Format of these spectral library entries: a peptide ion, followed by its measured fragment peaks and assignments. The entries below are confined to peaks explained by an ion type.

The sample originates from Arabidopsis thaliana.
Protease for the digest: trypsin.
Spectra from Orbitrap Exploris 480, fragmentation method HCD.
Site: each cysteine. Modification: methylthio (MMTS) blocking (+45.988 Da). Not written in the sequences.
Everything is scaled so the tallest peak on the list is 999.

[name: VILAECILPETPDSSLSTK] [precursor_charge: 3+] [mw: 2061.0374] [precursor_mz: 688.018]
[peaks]
m/z 834.42 I 999 [y8]
m/z 1161.56 I 723 [y11]
m/z 185.17 I 603 [a2]
m/z 328.15 I 360 [internal PET]
m/z 227.10 I 344 [internal PE]
m/z 213.16 I 318 [b2]
m/z 581.29 I 316 [y11 2+]
m/z 675.32 I 315 [b6]
m/z 935.47 I 300 [y9]
m/z 417.72 I 297 [y8 2+]
m/z 622.34 I 273 [y6]
m/z 572.28 I 218 [y11-H2O 2+]
m/z 1143.56 I 206 [y11-H2O]
m/z 335.19 I 205 [y3]
m/z 350.09 I 183 [internal AEC]
m/z 1064.51 I 173 [y10]
m/z 463.17 I 157 [internal LAEC]
m/z 199.11 I 150 [internal TP]
m/z 326.25 I 132 [b3]
m/z 314.17 I 128 [internal LAE]
m/z 737.37 I 124 [y7]
m/z 788.41 I 116 [b7]
m/z 392.13 I 103 [internal ECI]
m/z 248.16 I 99 [y2]
m/z 279.05 I 97 [internal EC]
m/z 185.13 I 93 [internal LA]
m/z 459.23 I 92 [y9-H2O 2+]
Est. probability: 99%

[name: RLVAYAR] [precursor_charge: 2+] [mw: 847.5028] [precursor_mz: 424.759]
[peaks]
m/z 416.25 I 999 [precursor-NH3 2+]
m/z 175.12 I 843 [y1]
m/z 692.41 I 566 [y6]
m/z 646.40 I 402 [a6]
m/z 603.36 I 375 [b5]
m/z 579.33 I 351 [y5]
m/z 674.40 I 348 [b6]
m/z 136.08 I 281 [immonium Y]
m/z 440.30 I 241 [b4]
m/z 157.11 I 213 [y1-H2O]
m/z 229.13 I 187 [y2-NH3]
m/z 158.09 I 185 [y1-NH3]
m/z 480.26 I 146 [y4]
m/z 575.37 I 119 [a5]
Est. probability: 99%